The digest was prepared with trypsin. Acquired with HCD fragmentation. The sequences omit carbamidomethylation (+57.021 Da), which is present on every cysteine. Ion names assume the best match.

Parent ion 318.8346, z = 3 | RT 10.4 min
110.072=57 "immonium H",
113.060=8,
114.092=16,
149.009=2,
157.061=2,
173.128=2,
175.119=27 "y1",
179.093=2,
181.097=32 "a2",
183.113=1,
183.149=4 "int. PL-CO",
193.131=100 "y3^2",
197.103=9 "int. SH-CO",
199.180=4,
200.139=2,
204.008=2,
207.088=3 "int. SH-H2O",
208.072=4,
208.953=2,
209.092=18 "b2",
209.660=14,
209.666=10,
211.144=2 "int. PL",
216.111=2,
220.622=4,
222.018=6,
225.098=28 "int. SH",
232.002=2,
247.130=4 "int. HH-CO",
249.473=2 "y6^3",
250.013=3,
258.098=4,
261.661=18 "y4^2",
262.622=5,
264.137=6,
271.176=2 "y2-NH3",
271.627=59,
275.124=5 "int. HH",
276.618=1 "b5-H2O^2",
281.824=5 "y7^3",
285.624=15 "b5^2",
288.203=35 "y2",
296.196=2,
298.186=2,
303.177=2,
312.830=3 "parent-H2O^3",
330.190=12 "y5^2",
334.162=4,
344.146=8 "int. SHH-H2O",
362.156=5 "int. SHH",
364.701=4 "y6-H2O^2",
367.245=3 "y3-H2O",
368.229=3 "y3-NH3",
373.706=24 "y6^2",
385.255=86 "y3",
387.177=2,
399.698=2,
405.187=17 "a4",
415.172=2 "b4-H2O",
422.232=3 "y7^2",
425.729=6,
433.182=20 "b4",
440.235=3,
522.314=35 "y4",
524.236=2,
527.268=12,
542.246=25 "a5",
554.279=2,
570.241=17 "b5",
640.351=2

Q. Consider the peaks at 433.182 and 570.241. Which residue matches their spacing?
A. Between the peaks lies a gap of 137.059, matching histidine (H), for which the residue mass is 137.059.

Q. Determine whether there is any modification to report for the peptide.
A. Yes: cyclisation to pyroglutamate on the N-terminus.

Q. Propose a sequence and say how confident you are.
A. [Gln->pyro-Glu]-QPSHHPLR
Reliability: 0.99